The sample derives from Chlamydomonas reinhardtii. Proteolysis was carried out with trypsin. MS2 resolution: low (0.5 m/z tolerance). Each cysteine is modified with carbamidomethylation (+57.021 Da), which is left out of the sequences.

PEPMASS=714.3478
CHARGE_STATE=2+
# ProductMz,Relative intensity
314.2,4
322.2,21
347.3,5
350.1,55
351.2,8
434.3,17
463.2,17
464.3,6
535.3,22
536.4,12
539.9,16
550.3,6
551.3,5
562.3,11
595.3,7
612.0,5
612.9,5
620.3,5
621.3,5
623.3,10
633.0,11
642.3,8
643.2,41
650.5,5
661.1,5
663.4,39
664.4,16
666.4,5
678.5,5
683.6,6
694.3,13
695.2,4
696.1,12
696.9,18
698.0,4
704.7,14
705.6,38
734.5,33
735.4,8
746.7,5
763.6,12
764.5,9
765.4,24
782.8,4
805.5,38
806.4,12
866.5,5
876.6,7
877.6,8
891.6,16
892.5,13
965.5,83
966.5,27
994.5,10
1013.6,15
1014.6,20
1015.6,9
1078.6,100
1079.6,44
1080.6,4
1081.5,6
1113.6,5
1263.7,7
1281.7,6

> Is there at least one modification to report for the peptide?
No, there is none to report.

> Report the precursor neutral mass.
1426.681 Da, where the mass equals 2 times (m/z − 1.00728).

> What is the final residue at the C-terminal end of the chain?
K, that is, lysine.

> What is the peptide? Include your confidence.
YWLCAATQSSIK
Match confidence: 99%

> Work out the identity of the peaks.
322.2 a2+ | 347.3 y3+ | 350.1 b2+ | 351.2 b2+ M+1 | 434.3 y4+ | 463.2 b3+ | 464.3 b3+ M+1 | 539.9 y10++ | 562.3 y5+ | 595.3 a4+ | 623.3 b4+ | 633.0 y11++ | 663.4 y6+ | 664.4 y6+ M+1 | 666.4 a5+ | 694.3 b5+ | 695.2 b5+ M+1 | 705.6 precursor-H2O++ | 734.5 y7+ | 735.4 y7+ M+1 | 765.4 b6+ | 805.5 y8+ | 806.4 y8+ M+1 | 866.5 b7+ | 965.5 y9+ | 966.5 y9+ M+1 | 994.5 b8+ | 1078.6 y10+ | 1079.6 y10+ M+1 | 1081.5 b9+ | 1263.7 b11-H2O+ | 1281.7 b11+

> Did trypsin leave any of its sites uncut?
Missed sites: 0.